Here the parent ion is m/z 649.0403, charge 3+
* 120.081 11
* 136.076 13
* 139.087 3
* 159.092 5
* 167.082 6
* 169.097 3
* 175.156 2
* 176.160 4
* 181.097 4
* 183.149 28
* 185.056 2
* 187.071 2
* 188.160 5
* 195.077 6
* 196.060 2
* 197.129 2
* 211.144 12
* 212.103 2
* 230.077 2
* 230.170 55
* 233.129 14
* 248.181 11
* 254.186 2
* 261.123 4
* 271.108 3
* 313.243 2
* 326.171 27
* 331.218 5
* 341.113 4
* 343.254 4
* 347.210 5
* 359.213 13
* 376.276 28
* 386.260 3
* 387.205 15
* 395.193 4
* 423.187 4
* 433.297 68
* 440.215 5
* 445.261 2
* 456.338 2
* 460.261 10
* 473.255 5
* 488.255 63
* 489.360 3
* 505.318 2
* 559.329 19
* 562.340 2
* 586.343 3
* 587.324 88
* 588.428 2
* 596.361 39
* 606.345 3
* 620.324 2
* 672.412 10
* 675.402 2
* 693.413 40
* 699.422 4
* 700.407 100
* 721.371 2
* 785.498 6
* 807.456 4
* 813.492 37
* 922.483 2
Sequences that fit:
* (tmt)-EEVLLPLDNPYGK(tmt): 0.99
Mods: a TMT 6/10/11-plex tag on the N-terminus and a TMT 6/10/11-plex tag on K13 | Molecular formula: C84[13C]8H147N17[15N]2O26 | Monoisotopic mass: 1944.0974 Da | Protein: Uricase (Uox, P25688) | Position in protein: 278-290 | Species: Mus musculus | Measured neutral mass: 1944.099 Da | Order not shown by the fragments: P6-L7
Peak assignments:
| m/z | ion |
|---|---|
| 376.276 | y1 |
| 433.297 | y2 |
| 596.361 | y3 |
| 693.413 | y4 |
| 347.210 | y4(2+) |
| 807.456 | y5 |
| 922.483 | y6 |
| 359.213 | b1 |
| 488.255 | b2 |
| 587.324 | b3 |
| 700.407 | b4 |
| 813.492 | b5 |
| 675.402 | y4-H2O |
| 331.218 | a1 |
| 460.261 | a2 |
| 559.329 | a3 |
| 672.412 | a4 |
| 785.498 | a5 |
| 183.149 | LP-CO internal |
| 211.144 | LP internal |
| 212.103 | NP internal |
| 230.077 | DN internal |
| 233.129 | PY-CO internal |
| 261.123 | PY internal |
| 326.171 | PLD internal |
| 440.215 | PLDN internal |
| 136.076 | imm(Y) |
| 230.170 | cleaved tag |

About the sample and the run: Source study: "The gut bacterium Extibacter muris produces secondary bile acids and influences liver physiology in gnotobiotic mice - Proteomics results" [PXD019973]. The sample was sourced from Mus musculus. Sample conditions: material: liver. The sample was digested using trypsin. The experiment used Q Exactive HF as its mass spectrometer.